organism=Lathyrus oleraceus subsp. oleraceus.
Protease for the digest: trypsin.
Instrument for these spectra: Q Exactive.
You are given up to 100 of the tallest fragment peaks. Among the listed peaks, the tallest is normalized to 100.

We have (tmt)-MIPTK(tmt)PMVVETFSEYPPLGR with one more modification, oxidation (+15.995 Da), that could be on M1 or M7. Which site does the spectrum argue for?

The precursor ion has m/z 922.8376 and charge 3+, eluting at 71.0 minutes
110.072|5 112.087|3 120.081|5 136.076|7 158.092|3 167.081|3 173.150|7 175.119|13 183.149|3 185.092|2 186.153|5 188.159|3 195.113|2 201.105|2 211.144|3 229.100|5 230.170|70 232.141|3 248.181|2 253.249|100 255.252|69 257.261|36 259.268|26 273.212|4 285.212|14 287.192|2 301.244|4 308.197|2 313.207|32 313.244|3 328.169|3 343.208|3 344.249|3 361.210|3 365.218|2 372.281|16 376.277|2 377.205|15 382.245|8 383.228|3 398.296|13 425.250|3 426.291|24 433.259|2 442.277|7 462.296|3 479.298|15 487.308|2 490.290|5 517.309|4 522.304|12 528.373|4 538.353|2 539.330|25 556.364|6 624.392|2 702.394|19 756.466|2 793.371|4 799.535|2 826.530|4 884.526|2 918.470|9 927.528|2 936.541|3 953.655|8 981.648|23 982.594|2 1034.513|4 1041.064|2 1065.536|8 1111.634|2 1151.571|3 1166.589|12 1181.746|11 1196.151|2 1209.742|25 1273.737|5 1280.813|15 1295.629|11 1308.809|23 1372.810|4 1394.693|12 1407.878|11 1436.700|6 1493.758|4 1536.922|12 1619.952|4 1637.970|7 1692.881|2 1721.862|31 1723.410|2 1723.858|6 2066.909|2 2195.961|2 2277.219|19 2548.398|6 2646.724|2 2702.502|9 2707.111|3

Modification at M1 explains b1 at 377.205, y15 at 1721.862 and y18 at 2277.219; modification at M7 does not. The peptide is (tmt)-M(ox)IPTK(tmt)PMVVETFSEYPPLGR; the site is M1.

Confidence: 0.99
Explained peaks: 175.119: y1 +R | 232.141: y2 +G | 442.277: y4 +PL | 539.330: y5 +P | 702.394: y6 +Y | 918.470: y8 +SE | 1065.536: y9 +F | 1166.589: y10 +T | 1295.629: y11 +E | 1394.693: y12 +V | 1493.758: y13 +V | 1721.862: y15 +PM | 2277.219: y18 +PTK(tmt) | 377.205: b1 +(tmt)-M(ox) | 490.290: b2 +I | 1273.737: b7 | 1372.810: b8 +V | 158.092: y1-NH3 | 425.250: y4-NH3 | 522.304: y5-NH3 | 426.291: b2-CH4SO | 624.392: b4-CH4SO | 981.648: b5-CH4SO | 1209.742: b7-CH4SO | 1308.809: b8-CH4SO | 1407.878: b9-CH4SO | 1536.922: b10-CH4SO | 1637.970: b11-CH4SO | 462.296: a2 | 308.197: internal PPL | 328.169: internal PMV | 365.218: internal PPLG | 538.353: internal PTK(tmt)-H2O | 556.364: internal PTK(tmt) | 112.087: Imm-R-NH3 | 120.081: Imm-F | 136.076: Imm-Y | 230.170: whole tag